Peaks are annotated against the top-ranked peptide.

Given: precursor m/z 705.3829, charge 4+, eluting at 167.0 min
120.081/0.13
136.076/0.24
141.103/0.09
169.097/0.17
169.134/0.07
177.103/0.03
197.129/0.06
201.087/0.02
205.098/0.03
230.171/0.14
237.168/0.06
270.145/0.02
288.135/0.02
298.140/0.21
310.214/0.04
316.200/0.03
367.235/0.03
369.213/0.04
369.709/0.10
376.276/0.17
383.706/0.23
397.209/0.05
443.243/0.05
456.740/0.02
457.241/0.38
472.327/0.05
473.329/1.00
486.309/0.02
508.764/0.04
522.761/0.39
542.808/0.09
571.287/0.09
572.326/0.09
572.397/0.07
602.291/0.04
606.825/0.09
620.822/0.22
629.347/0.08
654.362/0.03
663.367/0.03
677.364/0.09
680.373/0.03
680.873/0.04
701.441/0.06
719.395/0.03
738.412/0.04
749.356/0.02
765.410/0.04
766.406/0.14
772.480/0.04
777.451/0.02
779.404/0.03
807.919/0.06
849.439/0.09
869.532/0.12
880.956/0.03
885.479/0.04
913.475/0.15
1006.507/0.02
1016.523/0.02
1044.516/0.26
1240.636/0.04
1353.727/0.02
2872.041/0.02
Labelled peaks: 376.276 [y1], 473.329 [y2], 237.168 [y2²⁺], 572.397 [y3], 701.441 [y4], 772.480 [y5], 869.532 [y6], 572.326 [b3], 629.347 [b4], 766.406 [b5], 383.706 [b5²⁺], 913.475 [b6], 457.241 [b6²⁺], 1044.516 [b7], 522.761 [b7²⁺], 571.287 [b8²⁺], 1240.636 [b9], 620.822 [b9²⁺], 1353.727 [b10], 677.364 [b10²⁺], 779.404 [b12²⁺], 807.919 [b13²⁺], 849.439 [b14-H2O²⁺], 738.412 [a5], 885.479 [a6], 1016.523 [a7], 141.103 [AP-CO internal], 169.097 [AP internal], 169.134 [PV-CO internal], 177.103 [GF-CO internal], 197.129 [PV internal], 201.087 [AE internal], 205.098 [GF internal], 298.140 [PAE internal], 310.214 [PVL internal], 367.235 [PVLG internal], 397.209 [PAEV internal], 120.081 [imm(F)], 136.076 [imm(Y)], 230.171 [cleaved tag]
Hits:
1. [TMT6plex]-LNDGHFMPVLGFGTYAPAEVPK[TMT6plex] | firm
PTMs: a TMT 6/10/11-plex tag on the N-terminus and a TMT 6/10/11-plex tag on K22 | Theoretical neutral mass: 2817.4930 Da | Matched intensity: 85% | Cleavages seen: 16 of 21 | Neutral mass: 2817.502 Da | Residues whose order the peaks leave open: L1-D3, G11-F12, T14-A16

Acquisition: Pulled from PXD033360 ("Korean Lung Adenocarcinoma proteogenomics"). The sample material stems from Homo sapiens. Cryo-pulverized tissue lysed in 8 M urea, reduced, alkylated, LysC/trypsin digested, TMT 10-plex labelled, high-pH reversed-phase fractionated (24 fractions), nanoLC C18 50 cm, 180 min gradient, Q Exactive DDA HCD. Cleaved with trypsin. Note that the data were acquired on Q Exactive with HCD fragmentation.